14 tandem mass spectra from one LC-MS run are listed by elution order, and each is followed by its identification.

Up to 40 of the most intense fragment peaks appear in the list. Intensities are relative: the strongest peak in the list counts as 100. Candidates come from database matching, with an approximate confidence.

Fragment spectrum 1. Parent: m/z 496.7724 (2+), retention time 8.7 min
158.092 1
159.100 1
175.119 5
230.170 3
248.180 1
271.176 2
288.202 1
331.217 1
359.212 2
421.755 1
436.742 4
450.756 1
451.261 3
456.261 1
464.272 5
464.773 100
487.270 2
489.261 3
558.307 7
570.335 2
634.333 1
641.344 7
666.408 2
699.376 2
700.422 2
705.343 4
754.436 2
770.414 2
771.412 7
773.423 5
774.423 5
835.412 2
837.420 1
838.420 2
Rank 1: [TMT6plex]-EGAAM[Oxidation]IR (prob. 0.90)
Modified residues: a TMT 6/10/11-plex tag on the N-terminus and oxidation on M5 | Calculated mass: 991.5324 Da | Precursor mass error: -2.1 ppm | Intensity explained: 72% | Backbone bonds with an ion: 5 of 6 | Protein match: pyridoxal 5'-phosphate synthase (glutamine hydrolyzing) (CTHT_0037170, G0S7V9) | Species: Chaetomium thermophilum
Fragment ions:
- 464.77: prec-CH4SO++
- 558.31: b(4)+
- 641.34: b(5)-CH4SO+
- 175.12: y(1)+
- 705.34: b(5)+
- 230.17: intact tag
- 570.34: y(6)-CH4SO+
- 487.27: b(3)+
- 271.18: y(2)-NH3+
- 359.21: b(1)+
- 331.22: a(1)+
- 158.09: y(1)-NH3+
- 634.33: y(6)+
- 288.20: y(2)+

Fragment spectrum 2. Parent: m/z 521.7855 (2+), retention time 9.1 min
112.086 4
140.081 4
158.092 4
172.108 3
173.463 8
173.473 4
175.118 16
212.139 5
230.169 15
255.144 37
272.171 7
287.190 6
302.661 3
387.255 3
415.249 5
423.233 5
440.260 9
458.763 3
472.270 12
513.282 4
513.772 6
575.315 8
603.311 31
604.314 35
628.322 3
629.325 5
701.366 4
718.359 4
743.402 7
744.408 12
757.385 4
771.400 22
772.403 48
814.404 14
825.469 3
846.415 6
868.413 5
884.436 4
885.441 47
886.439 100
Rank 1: [TMT6plex]-GQGMPAPR (prob. 0.99)
Modified residues: a TMT 6/10/11-plex tag on the N-terminus | Calculated mass: 1041.5592 Da | Precursor mass error: -2.7 ppm | Intensity explained: 37% | Backbone bonds with an ion: 6 of 7 | Protein match: Mitochondrial protein import protein mas5-like protein (CTHT_0067190, G0SGQ5) | Species: Chaetomium thermophilum
Fragment ions:
- 255.14: y(2)-NH3+
- 603.31: b(4)+
- 771.40: b(6)+
- 175.12: y(1)+
- 230.17: intact tag
- 472.27: b(3)+
- 440.26: y(4)+
- 575.32: a(4)+
- 272.17: y(2)+
- 743.40: a(6)+
- 287.19: b(1)+
- 423.23: y(4)-NH3+
- 415.25: b(2)+
- 112.09: R-NH3 immonium
- 158.09: y(1)-NH3+
- 628.32: y(6)+
- 387.26: a(2)+

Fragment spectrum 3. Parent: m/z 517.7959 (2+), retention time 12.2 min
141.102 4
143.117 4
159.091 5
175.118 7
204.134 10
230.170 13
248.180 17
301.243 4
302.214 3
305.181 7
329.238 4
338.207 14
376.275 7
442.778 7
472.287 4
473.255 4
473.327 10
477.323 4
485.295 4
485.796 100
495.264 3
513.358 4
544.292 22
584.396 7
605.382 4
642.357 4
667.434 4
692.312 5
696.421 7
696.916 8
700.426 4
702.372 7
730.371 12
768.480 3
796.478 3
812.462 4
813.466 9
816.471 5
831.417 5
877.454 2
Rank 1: [TMT6plex]-VLAAM[Oxidation]ER (prob. 0.90)
Modified residues: a TMT 6/10/11-plex tag on the N-terminus and oxidation on M5 | Calculated mass: 1033.5793 Da | Precursor mass error: -2.0 ppm | Intensity explained: 43% | Backbone bonds with an ion: 4 of 6 | Protein match: Multiprotein-bridging factor 1 (CTHT_0051400, G0SDD5) | Species: Chaetomium thermophilum
Fragment ions:
- 485.80: prec-CH4SO++
- 230.17: intact tag
- 175.12: y(1)+
- 584.40: b(4)+
- 301.24: a(1)+
- 667.43: b(5)-CH4SO+
- 642.36: y(6)-CH4SO+
- 513.36: b(3)+
- 329.24: b(1)+
- 796.48: b(6)-CH4SO+

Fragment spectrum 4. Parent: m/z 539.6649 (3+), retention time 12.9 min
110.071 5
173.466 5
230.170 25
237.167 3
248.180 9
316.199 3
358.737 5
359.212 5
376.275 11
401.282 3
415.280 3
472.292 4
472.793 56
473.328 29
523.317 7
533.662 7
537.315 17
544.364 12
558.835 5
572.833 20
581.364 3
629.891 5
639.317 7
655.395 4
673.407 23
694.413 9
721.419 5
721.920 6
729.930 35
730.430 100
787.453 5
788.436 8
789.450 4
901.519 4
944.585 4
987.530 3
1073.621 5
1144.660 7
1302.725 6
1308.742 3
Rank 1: [TMT6plex]-EK[TMT6plex]LDEAPK[TMT6plex] (prob. 0.99)
Modified residues: a TMT 6/10/11-plex tag on the N-terminus, a TMT 6/10/11-plex tag on K2 and a TMT 6/10/11-plex tag on K8 | Calculated mass: 1615.9754 Da | Precursor mass error: -1.5 ppm | Intensity explained: 53% | Backbone bonds with an ion: 7 of 7 | Protein match: Protein CMS1 (CSM1, G0S1B3) | Species: Chaetomium thermophilum
Fragment ions:
- 472.79: b(4)++
- 473.33: y(2)+
- 230.17: intact tag
- 673.41: y(4)+
- 572.83: b(6)++
- 537.32: b(5)++
- 544.36: y(3)+
- 376.28: y(1)+
- 788.44: y(5)+
- 1144.66: b(6)+
- 533.66: prec-H2O+++
- 358.74: b(2)++
- 629.89: y(7)++
- 359.21: b(1)+
- 1073.62: b(5)+
- 944.59: b(4)+
- 901.52: y(6)+
- 655.40: y(4)-H2O+
- 415.28: b(3)++
- 237.17: y(2)++

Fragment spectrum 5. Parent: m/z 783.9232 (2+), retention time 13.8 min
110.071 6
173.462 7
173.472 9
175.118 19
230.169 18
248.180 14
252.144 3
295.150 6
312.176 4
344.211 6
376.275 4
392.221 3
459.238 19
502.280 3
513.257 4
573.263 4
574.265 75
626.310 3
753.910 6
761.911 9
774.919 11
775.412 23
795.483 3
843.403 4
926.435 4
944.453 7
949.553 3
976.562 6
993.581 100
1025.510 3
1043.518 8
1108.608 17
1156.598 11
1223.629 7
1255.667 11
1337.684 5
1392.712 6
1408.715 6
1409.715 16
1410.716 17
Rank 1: [TMT6plex]-NDDPTATVLVHR (prob. 0.99)
Modified residues: a TMT 6/10/11-plex tag on the N-terminus | Calculated mass: 1565.8365 Da | Precursor mass error: -2.9 ppm | Intensity explained: 75% | Backbone bonds with an ion: 10 of 11 | Protein match: SURF1-like protein (CTHT_0013070, G0S1C1) | Species: Chaetomium thermophilum
Fragment ions:
- 993.58: y(9)+
- 574.27: b(3)+
- 775.41: prec-NH3++
- 175.12: y(1)+
- 459.24: b(2)+
- 230.17: intact tag
- 1108.61: y(10)+
- 1156.60: b(9)+
- 774.92: prec-H2O++
- 1255.67: b(10)+
- 1043.52: b(8)+
- 944.45: b(7)+
- 1223.63: y(11)+
- 344.21: b(1)+
- 295.15: y(2)-NH3+
- 110.07: H immonium
- 976.56: y(9)-NH3+
- 926.44: b(7)-H2O+
- 843.40: b(6)+
- 312.18: y(2)+
- 1025.51: b(8)-H2O+
- 795.48: y(7)+

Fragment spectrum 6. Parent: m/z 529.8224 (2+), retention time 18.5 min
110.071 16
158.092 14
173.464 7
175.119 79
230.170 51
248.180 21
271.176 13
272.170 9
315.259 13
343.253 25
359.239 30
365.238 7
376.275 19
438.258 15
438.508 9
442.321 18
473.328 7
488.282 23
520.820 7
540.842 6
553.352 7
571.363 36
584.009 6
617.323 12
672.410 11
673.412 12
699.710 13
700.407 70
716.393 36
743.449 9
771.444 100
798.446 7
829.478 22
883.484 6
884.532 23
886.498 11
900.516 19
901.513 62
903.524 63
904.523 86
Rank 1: [TMT6plex]-LVEEAIR (prob. 0.99)
Modified residues: a TMT 6/10/11-plex tag on the N-terminus | Calculated mass: 1057.6334 Da | Precursor mass error: -3.0 ppm | Intensity explained: 58% | Backbone bonds with an ion: 6 of 6 | Protein match: Ankyrin repeat-containing protein (CTHT_0034820, G0S6G3) | Species: Chaetomium thermophilum
Fragment ions:
- 771.44: b(5)+
- 175.12: y(1)+
- 700.41: b(4)+
- 230.17: intact tag
- 571.36: b(3)+
- 716.39: y(6)+
- 359.24: y(3)+
- 343.25: b(1)+
- 884.53: b(6)+
- 488.28: y(4)+
- 442.32: b(2)+
- 158.09: y(1)-NH3+
- 315.26: a(1)+
- 271.18: y(2)-NH3+
- 617.32: y(5)+
- 672.41: a(4)+
- 743.45: a(5)+
- 520.82: prec-H2O++
- 553.35: b(3)-H2O+

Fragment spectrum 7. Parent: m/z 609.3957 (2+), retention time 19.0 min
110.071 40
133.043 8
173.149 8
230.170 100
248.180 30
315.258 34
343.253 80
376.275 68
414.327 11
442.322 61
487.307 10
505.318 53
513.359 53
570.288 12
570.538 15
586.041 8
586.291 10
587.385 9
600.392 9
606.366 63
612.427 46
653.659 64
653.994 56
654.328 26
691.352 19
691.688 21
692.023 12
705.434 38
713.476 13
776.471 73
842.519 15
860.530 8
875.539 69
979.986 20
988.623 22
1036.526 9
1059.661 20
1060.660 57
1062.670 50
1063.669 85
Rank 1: [TMT6plex]-LVAVTEK[TMT6plex] (prob. 0.99)
Modified residues: a TMT 6/10/11-plex tag on the N-terminus and a TMT 6/10/11-plex tag on K7 | Calculated mass: 1216.7797 Da | Precursor mass error: -2.3 ppm | Intensity explained: 57% | Backbone bonds with an ion: 6 of 6 | Protein match: Eukaryotic translation initiation factor 3 subunit I (TIF34, G0S9H3) | Species: Chaetomium thermophilum
Fragment ions:
- 230.17: intact tag
- 343.25: b(1)+
- 776.47: y(5)+
- 875.54: y(6)+
- 376.28: y(1)+
- 606.37: y(3)+
- 442.32: b(2)+
- 513.36: b(3)+
- 505.32: y(2)+
- 612.43: b(4)+
- 705.43: y(4)+
- 315.26: a(1)+
- 842.52: b(6)+
- 713.48: b(5)+
- 414.33: a(2)+
- 487.31: y(2)-H2O+
- 600.39: prec-H2O++

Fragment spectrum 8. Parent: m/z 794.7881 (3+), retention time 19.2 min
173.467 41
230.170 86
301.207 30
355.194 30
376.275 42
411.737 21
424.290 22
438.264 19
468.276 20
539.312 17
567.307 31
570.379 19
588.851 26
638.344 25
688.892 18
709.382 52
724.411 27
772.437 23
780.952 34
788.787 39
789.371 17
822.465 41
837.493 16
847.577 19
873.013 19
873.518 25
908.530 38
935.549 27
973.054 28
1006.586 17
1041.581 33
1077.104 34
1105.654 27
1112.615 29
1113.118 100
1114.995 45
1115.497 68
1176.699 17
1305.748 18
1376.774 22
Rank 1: [TMT6plex]-AHEAAILAAEAEENK[TMT6plex]K[TMT6plex] (prob. 0.99)
Modified residues: a TMT 6/10/11-plex tag on the N-terminus, a TMT 6/10/11-plex tag on K15 and a TMT 6/10/11-plex tag on K16 | Calculated mass: 2381.3523 Da | Precursor mass error: -4.1 ppm | Intensity explained: 72% | Backbone bonds with an ion: 13 of 15 | Protein match: RWD domain-containing protein (CTHT_0010140, G0S0I5) | Species: Chaetomium thermophilum
Fragment ions:
- 230.17: intact tag
- 709.38: b(5)+
- 376.28: y(1)+
- 822.47: b(6)+
- 788.79: prec-H2O+++
- 908.53: y(13)++
- 780.95: y(10)++
- 1041.58: y(15)++
- 567.31: b(3)+
- 301.21: b(1)+
- 355.19: b(5)++
- 973.05: y(14)++
- 935.55: b(7)+
- 1105.65: y(5)+
- 724.41: y(9)++
- 588.85: y(6)++
- 638.34: b(4)+
- 873.52: y(12)++ iso1
- 772.44: y(10)-NH3++
- 1376.77: y(8)+
- 424.29: y(3)++
- 411.74: b(6)++
- 468.28: b(7)++
- 438.26: b(2)+
- 847.58: y(3)+
- 873.01: y(12)++
- 1305.75: y(7)+
- 688.89: y(8)++
- 1176.70: y(6)+
- 539.31: b(9)++
- 1006.59: b(8)+
- 837.49: y(11)++

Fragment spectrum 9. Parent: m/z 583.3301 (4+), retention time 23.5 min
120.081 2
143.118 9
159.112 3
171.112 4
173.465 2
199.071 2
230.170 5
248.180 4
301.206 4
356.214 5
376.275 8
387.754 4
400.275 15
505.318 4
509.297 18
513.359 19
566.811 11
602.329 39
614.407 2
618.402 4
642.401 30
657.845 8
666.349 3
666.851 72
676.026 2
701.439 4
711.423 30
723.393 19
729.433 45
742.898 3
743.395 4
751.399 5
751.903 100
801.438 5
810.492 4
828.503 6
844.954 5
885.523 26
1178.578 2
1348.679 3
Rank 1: [TMT6plex]-AVLESVGIEADNERLEK[TMT6plex] (prob. 0.99)
Modified residues: a TMT 6/10/11-plex tag on the N-terminus and a TMT 6/10/11-plex tag on K17 | Calculated mass: 2329.2895 Da | Precursor mass error: +0.8 ppm | Intensity explained: 94% | Backbone bonds with an ion: 15 of 16 | Protein match: 60S acidic ribosomal protein P2-like protein (CTHT_0009060, G0S079) | Species: Chaetomium thermophilum
Fragment ions:
- 751.90: y(11)++
- 666.85: y(9)++
- 729.43: b(5)+
- 602.33: y(8)++
- 642.40: b(4)+
- 711.42: b(5)-H2O+
- 885.52: b(7)+
- 723.39: y(10)++
- 513.36: b(3)+
- 509.30: y(6)++
- 400.28: b(2)+
- 566.81: y(7)++
- 143.12: internal-GI-CO
- 657.85: y(9)-H2O++
- 376.28: y(1)+
- 828.50: b(6)+
- 230.17: intact tag
- 801.44: y(12)++
- 844.95: y(13)++
- 810.49: b(6)-H2O+
- 618.40: y(3)+
- 387.75: y(4)++
- 701.44: a(5)+
- 301.21: b(1)+
- 171.11: internal-GI
- 743.40: y(11)-NH3++
- 505.32: y(2)+
- 742.90: y(11)-H2O++
- 614.41: a(4)+

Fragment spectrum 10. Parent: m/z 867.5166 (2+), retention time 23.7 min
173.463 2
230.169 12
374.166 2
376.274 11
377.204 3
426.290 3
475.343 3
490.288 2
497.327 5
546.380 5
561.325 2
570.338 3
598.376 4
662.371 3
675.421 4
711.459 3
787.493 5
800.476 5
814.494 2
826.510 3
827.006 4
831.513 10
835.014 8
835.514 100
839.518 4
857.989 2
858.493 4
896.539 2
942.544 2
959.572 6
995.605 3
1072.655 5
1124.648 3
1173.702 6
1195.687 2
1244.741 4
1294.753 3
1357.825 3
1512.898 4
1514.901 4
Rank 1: [TMT6plex]-M[Oxidation]LATLQGVEAVK[TMT6plex] (prob. 0.99)
Modified residues: a TMT 6/10/11-plex tag on the N-terminus, oxidation on M1 and a TMT 6/10/11-plex tag on K12 | Calculated mass: 1733.0163 Da | Precursor mass error: +1.4 ppm | Intensity explained: 80% | Backbone bonds with an ion: 10 of 11 | Protein match: ATP-dependent 6-phosphofructokinase (CTHT_0014530, G0S1R4) | Species: Chaetomium thermophilum
Fragment ions:
- 835.51: prec-CH4SO++
- 230.17: intact tag
- 376.27: y(1)+
- 831.51: y(6)+
- 959.57: y(7)+
- 1173.70: y(9)+
- 546.38: y(3)+
- 1072.66: y(8)+
- 497.33: b(3)-CH4SO+
- 839.52: b(6)-CH4SO+
- 1244.74: y(10)+
- 598.38: b(4)-CH4SO+
- 675.42: y(4)+
- 475.34: y(2)+
- 711.46: b(5)-CH4SO+
- 1124.65: b(9)-CH4SO+
- 426.29: b(2)-CH4SO+
- 377.20: b(1)+
- 1294.75: b(11)-CH4SO+
- 662.37: b(4)+
- 1357.83: y(11)+
- 995.61: b(8)-CH4SO+
- 561.33: b(3)+
- 490.29: b(2)+
- 896.54: b(7)-CH4SO+
- 1195.69: b(10)-CH4SO+

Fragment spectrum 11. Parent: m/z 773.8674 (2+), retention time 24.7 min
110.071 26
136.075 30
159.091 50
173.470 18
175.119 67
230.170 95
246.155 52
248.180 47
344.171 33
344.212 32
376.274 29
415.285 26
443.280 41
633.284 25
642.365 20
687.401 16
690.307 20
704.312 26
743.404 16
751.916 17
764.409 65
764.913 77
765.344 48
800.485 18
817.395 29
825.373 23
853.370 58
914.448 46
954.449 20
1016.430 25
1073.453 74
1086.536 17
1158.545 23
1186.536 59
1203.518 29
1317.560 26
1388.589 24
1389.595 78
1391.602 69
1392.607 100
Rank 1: [TMT6plex]-NC[Carbamidomethyl]EGYYGLWR (prob. 0.99)
Modified residues: a TMT 6/10/11-plex tag on the N-terminus and carbamidomethylation on C2 | Calculated mass: 1545.7237 Da | Precursor mass error: -2.3 ppm | Intensity explained: 43% | Backbone bonds with an ion: 8 of 9 | Protein match: Serine-threonine kinase receptor-associated protein (CTHT_0004040, G0RZS7) | Species: Chaetomium thermophilum
Fragment ions:
- 230.17: intact tag
- 1073.45: b(7)+
- 175.12: y(1)+
- 1186.54: b(8)+
- 853.37: b(5)+
- 159.09: W immonium
- 914.45: y(7)+
- 344.17: y(2)-NH3+
- 344.21: b(1)+
- 136.08: Y immonium
- 1203.52: y(9)+
- 1016.43: b(6)+
- 633.28: b(3)+
- 825.37: a(5)+
- 1158.55: a(8)+
- 690.31: b(4)+

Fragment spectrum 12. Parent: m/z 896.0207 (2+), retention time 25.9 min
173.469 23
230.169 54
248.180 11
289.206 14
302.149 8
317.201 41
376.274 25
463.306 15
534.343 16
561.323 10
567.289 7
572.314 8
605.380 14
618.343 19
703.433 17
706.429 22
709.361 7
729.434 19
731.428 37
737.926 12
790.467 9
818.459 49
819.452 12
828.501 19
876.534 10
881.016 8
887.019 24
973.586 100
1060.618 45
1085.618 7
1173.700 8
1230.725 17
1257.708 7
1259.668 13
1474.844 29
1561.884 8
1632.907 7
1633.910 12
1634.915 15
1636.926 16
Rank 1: [TMT6plex]-SPFGLSPGLTAASK[TMT6plex] (prob. 0.99)
Modified residues: a TMT 6/10/11-plex tag on the N-terminus and a TMT 6/10/11-plex tag on K14 | Calculated mass: 1790.0344 Da | Precursor mass error: -4.2 ppm | Intensity explained: 77% | Backbone bonds with an ion: 11 of 13 | Protein match: RNA binding protein (CTHT_0023360, G0S4S5) | Species: Chaetomium thermophilum
Fragment ions:
- 973.59: y(8)+
- 230.17: intact tag
- 818.46: b(6)+
- 1060.62: y(9)+
- 317.20: b(1)+
- 731.43: b(5)+
- 1474.84: y(13)+
- 376.27: y(1)+
- 887.02: prec-H2O++
- 706.43: y(5)+
- 618.34: b(4)+
- 703.43: a(5)+
- 1230.73: y(11)+
- 534.34: y(3)+
- 463.31: y(2)+
- 605.38: y(4)+
- 289.21: a(1)+
- 737.93: y(13)++
- 876.53: y(7)+
- 561.32: b(3)+
- 790.47: a(6)+
- 302.15: internal-PFG
- 1173.70: y(10)+
- 1085.62: b(9)+
- 1257.71: b(11)+

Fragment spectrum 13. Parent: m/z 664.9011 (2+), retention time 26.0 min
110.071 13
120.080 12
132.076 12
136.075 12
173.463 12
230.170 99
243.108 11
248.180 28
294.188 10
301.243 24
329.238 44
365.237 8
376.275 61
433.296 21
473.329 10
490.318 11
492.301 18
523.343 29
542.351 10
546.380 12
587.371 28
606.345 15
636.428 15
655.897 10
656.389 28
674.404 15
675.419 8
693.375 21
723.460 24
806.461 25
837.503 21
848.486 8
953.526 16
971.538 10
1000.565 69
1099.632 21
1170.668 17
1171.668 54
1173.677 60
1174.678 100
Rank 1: [TMT6plex]-VYNSLFK[TMT6plex] (prob. 0.99)
Modified residues: a TMT 6/10/11-plex tag on the N-terminus and a TMT 6/10/11-plex tag on K7 | Calculated mass: 1327.7906 Da | Precursor mass error: -2.2 ppm | Intensity explained: 53% | Backbone bonds with an ion: 6 of 6 | Protein match: glutamine--tRNA ligase (CTHT_0030930, G0S470) | Species: Chaetomium thermophilum
Fragment ions:
- 230.17: intact tag
- 1000.57: y(6)+
- 376.28: y(1)+
- 329.24: b(1)+
- 523.34: y(2)+
- 656.39: prec-NH3++
- 806.46: b(5)+
- 723.46: y(4)+
- 301.24: a(1)+
- 837.50: y(5)+
- 693.38: b(4)+
- 492.30: b(2)+
- 953.53: b(6)+
- 636.43: y(3)+
- 606.35: b(3)+
- 120.08: F immonium
- 136.08: Y immonium
- 655.90: prec-H2O++

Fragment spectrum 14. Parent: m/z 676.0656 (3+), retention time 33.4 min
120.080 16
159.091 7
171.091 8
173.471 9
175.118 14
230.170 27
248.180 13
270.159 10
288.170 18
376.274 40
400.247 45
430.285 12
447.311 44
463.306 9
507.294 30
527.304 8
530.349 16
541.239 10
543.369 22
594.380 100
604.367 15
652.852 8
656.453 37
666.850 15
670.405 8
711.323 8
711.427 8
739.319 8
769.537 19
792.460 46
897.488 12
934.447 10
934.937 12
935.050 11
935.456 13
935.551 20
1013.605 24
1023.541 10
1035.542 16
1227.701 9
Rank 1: [TMT6plex]-SILLLEDVDAALVNRR (prob. 0.90)
Modified residues: a TMT 6/10/11-plex tag on the N-terminus | Calculated mass: 2025.1785 Da | Precursor mass error: -1.8 ppm | Intensity explained: 35% | Backbone bonds with an ion: 7 of 15 | Protein match: Putative mitochondrial chaperone protein (CTHT_0056430, G0SC96) | Species: Chaetomium thermophilum
Fragment ions:
- 400.25: y(7)++
- 656.45: b(4)+
- 507.29: y(9)++
- 230.17: intact tag
- 1013.61: b(7)+
- 543.37: b(3)+
- 769.54: b(5)+
- 175.12: y(1)+
- 897.49: y(8)-NH3+
- 430.29: b(2)+
- 1227.70: b(9)+
- 711.43: y(6)-NH3+
- 527.30: y(4)-NH3+

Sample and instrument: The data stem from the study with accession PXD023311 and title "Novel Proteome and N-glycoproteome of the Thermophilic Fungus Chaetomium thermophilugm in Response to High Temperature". Sample organism: Thermochaetoides thermophila. Sample details: strain: CGMCC 3.17990; material: mycelium; medium: CCM medium; time: 3 days growth; temperature: 30, 50 and 55 °C mixed in one TMT set; fraction: 10. Protease used: trypsin. The instrument in this experiment was Q Exactive Plus; ions were fragmented by HCD.